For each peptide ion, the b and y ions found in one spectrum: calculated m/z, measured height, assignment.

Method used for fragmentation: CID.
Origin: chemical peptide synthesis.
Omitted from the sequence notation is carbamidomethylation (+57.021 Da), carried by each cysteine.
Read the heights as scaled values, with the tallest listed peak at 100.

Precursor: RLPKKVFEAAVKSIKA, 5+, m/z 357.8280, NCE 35
135.600	1	b2(2+)
166.121	1	y3(2+)
184.126	1	b3(2+)
208.483	1	b5(3+)
209.637	32	y4(2+)
218.150	28	y2
239.494	1	y7(3+)
241.506	4	b6(3+)
248.174	3	b4(2+)
263.173	3	y8(3+)
270.192	26	b2
273.684	6	y5(2+)
290.529	11	b7(3+)
306.187	2	y9(3+)
312.221	17	b5(2+)
323.218	10	y6(2+)
331.234	18	y3
333.543	15	b8(3+)
357.222	1	b9(3+)
361.755	6	b6(2+)
367.245	4	b3
380.901	13	b10(3+)
388.233	4	y11(3+)
394.255	30	y8(2+)
413.924	11	b11(3+)
418.266	85	y4
430.931	10	y12(3+)
435.290	8	b7(2+)
456.622	5	b12(3+)
458.777	12	y9(2+)
473.629	16	y13(3+)
485.633	8	b13(3+)
495.340	15	b4
499.811	23	b8(2+)
523.328	15	b14(3+)
532.311	4	y10(2+)
535.329	28	b9(2+)
543.675	1	y15(3+)
546.361	14	y5
566.026	1	b15(3+)
570.848	99	b10(2+)
581.845	2	y11(2+)
620.382	100	b11(2+)
623.435	2	b5
645.429	3	y6
684.430	5	b12(2+)
709.940	1	y13(2+)
716.466	1	y7
722.504	2	b6
727.946	1	b13(2+)
758.466	1	y14(2+)
784.488	1	b14(2+)
787.504	1	y8
869.572	1	b7
916.546	1	y9
998.615	1	b8

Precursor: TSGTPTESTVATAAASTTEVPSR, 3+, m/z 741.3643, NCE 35
246.108	1	b3
262.151	2	y2
344.685	1	y6(2+)
347.156	10	b4
359.204	100	y3
395.209	2	y7(2+)
438.725	2	y8(2+)
444.209	1	b5
458.272	53	y4
474.243	2	y9(2+)
545.257	3	b6
545.280	3	y11(2+)
587.315	57	y5
631.323	7	y13(2+)
674.299	28	b7
688.362	50	y6
731.381	14	y15(2+)
761.331	3	b8
774.897	2	y16(2+)
789.410	19	y7
839.418	1	y17(2+)
862.379	1	b9
876.442	29	y8
889.942	1	y18(2+)
947.479	11	y9
961.447	3	b10
1017.503	1	y21(2+)
1018.516	4	y10
1089.553	2	y11
1133.532	1	b12
1190.601	1	y12
1204.569	2	b13
1261.638	1	y13
1275.606	3	b14
1346.643	3	b15
1360.707	1	y14
1433.675	1	b16
1534.723	1	b17

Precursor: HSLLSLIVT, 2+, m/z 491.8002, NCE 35
219.134	7	y2
225.098	1	b2
226.137	1	b4(2+)
269.653	1	b5(2+)
326.195	1	b6(2+)
332.218	1	y3
338.182	1	b3
382.737	14	b7(2+)
432.271	100	b8(2+)
445.302	1	y4
451.266	1	b4
532.334	1	y5
538.298	1	b5
645.418	1	y6
651.382	4	b6
758.502	1	y7
764.466	28	b7
845.534	1	y8
863.535	8	b8

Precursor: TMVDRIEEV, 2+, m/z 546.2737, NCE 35
233.095	28	b2
247.129	11	y2
332.164	9	b3
376.171	11	y3
423.213	5	b7(2+)
430.230	11	y7(2+)
447.191	7	b4
489.255	13	y4
495.750	1	y8(2+)
603.292	15	b5
645.357	4	y5
716.376	22	b6
760.384	25	y6
845.419	62	b7
859.452	100	y7
974.461	32	b8
990.492	1	y8

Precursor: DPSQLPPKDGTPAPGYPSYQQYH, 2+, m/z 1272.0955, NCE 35
428.178	1	b4
447.199	1	y3
541.262	3	b5
575.257	1	y4
638.314	1	b6
701.354	1	b14(2+)
704.320	1	y12(2+)
735.367	1	b7
738.321	1	y5
754.844	1	y13(2+)
811.396	1	b16(2+)
825.353	1	y6
840.868	1	y15(2+)
863.462	4	b8
903.439	1	b18(2+)
904.916	1	y16(2+)
922.405	15	y7
953.442	1	y17(2+)
978.489	4	b9
1001.968	23	y18(2+)
1035.510	1	b10
1049.000	1	b20(2+)
1058.510	4	y19(2+)
1085.469	2	y8
1113.029	1	b21(2+)
1122.540	2	y20(2+)
1136.558	6	b11
1142.490	1	y9
1166.056	11	y21(2+)
1194.561	5	b22(2+)
1214.582	100	y22(2+)
1233.611	1	b12
1239.543	21	y10
1304.648	4	b13
1310.580	1	y11
1401.701	1	b14
1407.633	11	y12
1458.722	1	b15
1508.680	1	y13
1565.702	10	y14
1621.786	6	b16
1680.729	2	y15
1718.838	1	b17
1805.870	1	b18
1808.824	1	y16
1905.877	1	y17
1968.934	1	b19

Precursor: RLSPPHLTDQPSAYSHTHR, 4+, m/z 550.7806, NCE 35
175.119	8	y1
179.116	2	b3(2+)
184.100	1	y4(3+)
207.116	3	y3(2+)
213.110	10	y5(3+)
227.642	10	b4(2+)
230.134	1	b6(3+)
267.465	1	y6(3+)
267.829	3	b7(3+)
270.192	3	b2
276.169	9	b5(2+)
291.144	2	y7(3+)
301.512	2	b8(3+)
312.178	9	y2
319.162	8	y5(2+)
320.155	2	y8(3+)
339.854	4	b9(3+)
344.698	87	b6(2+)
357.224	21	b3
382.540	5	b10(3+)
395.192	3	y10(3+)
400.694	9	y6(2+)
401.240	44	b7(2+)
413.226	20	y3
414.891	8	b11(3+)
433.534	4	y11(3+)
436.212	18	y7(2+)
451.764	18	b8(2+)
454.277	14	b4
467.216	7	y12(3+)
509.277	59	b9(2+)
521.935	30	b14(3+)
528.255	61	y9(2+)
550.597	1	y14(3+)
550.946	1	b15(3+)
573.307	58	b10(2+)
592.284	13	y10(2+)
596.632	3	b16(3+)
615.299	13	y16(3+)
630.315	18	b17(3+)
637.316	26	y5
644.310	13	y17(3+)
649.797	30	y11(2+)
665.349	12	b12(2+)
682.005	12	y18(3+)
688.389	31	b6
700.321	100	y12(2+)
700.868	100	b13(2+)
756.863	69	y13(2+)
782.399	19	b14(2+)
800.380	13	y6
801.473	9	b7
825.393	13	y14(2+)
825.915	13	b15(2+)
871.417	9	y7
873.919	8	y15(2+)
894.445	1	b16(2+)
902.521	1	b8
922.445	1	y16(2+)
944.969	1	b17(2+)
958.449	4	y8
965.961	2	y17(2+)
1013.498	1	b18(2+)
1017.548	1	b9
1022.503	1	y18(2+)
1055.502	7	y9
1145.606	2	b10
1183.560	1	y10
1399.635	1	y12

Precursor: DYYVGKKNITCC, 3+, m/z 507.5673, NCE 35
179.048	5	y1
279.098	15	b2
339.079	4	y2
398.178	1	y6(2+)
427.724	1	b7(2+)
440.127	5	y3
442.161	8	b3
462.225	2	y7(2+)
484.745	3	b8(2+)
490.736	17	y8(2+)
540.270	29	y9(2+)
541.229	15	b4
541.287	15	b9(2+)
553.211	1	y4
591.811	4	b10(2+)
598.251	2	b5
621.802	100	y10(2+)
671.827	26	b11(2+)
703.334	2	y11(2+)
726.346	1	b6
795.349	1	y6
854.441	1	b7
923.444	1	y7
968.484	1	b8
980.465	1	y8
1079.534	1	y9
1081.568	1	b9

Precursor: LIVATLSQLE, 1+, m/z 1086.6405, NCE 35
326.244	1	b3
389.203	1	y3
397.281	1	b4
476.235	2	y4
498.329	4	b5
589.319	14	y5
611.413	11	b6
690.367	17	y6
698.445	11	b7
761.404	15	y7
826.503	39	b8
860.472	12	y8
939.587	100	b9
973.556	1	y9

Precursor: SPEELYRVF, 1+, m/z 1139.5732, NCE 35
421.256	2	y3
443.177	5	b4
556.261	11	b5
584.319	4	y4
697.403	44	y5
719.325	10	b6
826.446	72	y6
875.426	100	b7
955.488	31	y7
974.494	42	b8
1052.541	6	y8

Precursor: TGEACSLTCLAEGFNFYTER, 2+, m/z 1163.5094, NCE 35
359.156	1	b4
405.209	11	y3
519.187	3	b5
568.273	25	y4
606.219	2	b6
617.280	1	y10(2+)
715.341	22	y5
719.303	5	b7
804.362	2	y13(2+)
820.351	5	b8
829.384	59	y6
860.904	2	y14(2+)
904.420	1	y15(2+)
976.452	22	y7
980.381	8	b9
984.435	12	y16(2+)
1019.953	4	y17(2+)
1033.474	100	y8
1084.475	2	y18(2+)
1093.465	19	b10
1112.985	1	y19(2+)
1233.553	64	y10
1293.545	29	b12
1346.638	25	y11
1350.566	6	b13
1497.635	17	b14
1506.668	26	y12
1607.716	30	y13
1611.678	7	b15
1720.800	6	y14
1758.746	10	b16
1807.832	9	y15
1921.810	6	b17
1967.863	1	y16

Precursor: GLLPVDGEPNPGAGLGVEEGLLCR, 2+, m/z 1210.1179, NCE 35
448.234	2	y3
480.318	3	b5
561.318	1	y4
595.345	6	b6
618.339	10	y5
652.366	1	b7
714.369	3	y14(2+)
747.382	14	y6
771.391	1	y15(2+)
781.409	19	b8
819.917	12	y16(2+)
876.424	21	y7
884.438	1	y17(2+)
912.949	9	y18(2+)
975.493	8	y8
992.505	23	b10
1019.997	1	y20(2+)
1032.514	35	y9
1089.557	1	b11
1125.065	31	y22(2+)
1145.598	7	y10
1146.579	7	b12
1181.607	1	y23(2+)
1202.620	24	y11
1217.616	2	b13
1273.657	11	y12
1274.638	7	b14
1330.678	5	y13
1387.722	12	b15
1427.731	67	y14
1444.743	3	b16
1541.774	3	y15
1543.812	7	b17
1638.827	100	y16
1672.854	4	b18
1767.869	3	y17
1801.897	6	b19
1824.891	41	y18
1858.918	1	b20
1939.918	6	y19
1972.002	5	b21

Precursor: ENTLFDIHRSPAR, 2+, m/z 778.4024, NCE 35
244.093	1	b2
246.156	1	y2
343.209	7	y3
345.140	7	b3
362.204	2	y6(2+)
418.746	100	y7(2+)
430.241	26	y4
458.225	3	b4
476.260	13	y8(2+)
485.735	2	b8(2+)
549.794	8	y9(2+)
586.342	5	y5
605.293	2	b5
606.336	6	y10(2+)
607.302	5	b10(2+)
655.828	1	b11(2+)
656.860	17	y11(2+)
713.881	80	y12(2+)
720.320	7	b6
723.401	4	y6
833.404	1	b7
836.485	36	y7
951.512	4	y8
970.463	3	b8
1098.580	2	y9
1126.564	13	b9
1211.664	1	y10
1213.596	6	b10
1310.649	1	b11
1312.712	1	y11
1381.686	13	b12
1426.755	1	y12

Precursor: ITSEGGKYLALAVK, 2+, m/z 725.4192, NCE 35
215.139	2	b2
246.181	6	y2
302.171	1	b3
317.218	10	y3
337.179	1	b7(2+)
389.247	1	y7(2+)
418.711	1	b8(2+)
430.302	9	y4
431.214	4	b4
453.295	1	y8(2+)
475.253	1	b9(2+)
481.805	1	y9(2+)
488.235	2	b5
501.340	11	y5
510.316	11	y10(2+)
510.772	10	b10(2+)
545.257	3	b6
567.314	6	b11(2+)
574.837	11	y11(2+)
602.832	3	b12(2+)
614.424	11	y6
618.353	100	y12(2+)
652.366	2	b13(2+)
668.877	69	y13(2+)
673.352	12	b7
777.487	32	y7
836.415	6	b8
905.582	8	y8
949.499	7	b9
962.603	15	y9
1019.625	39	y10
1020.536	36	b10
1133.620	12	b11
1148.667	8	y11
1204.657	21	b12
1235.699	20	y12
1303.726	15	b13
1336.747	2	y13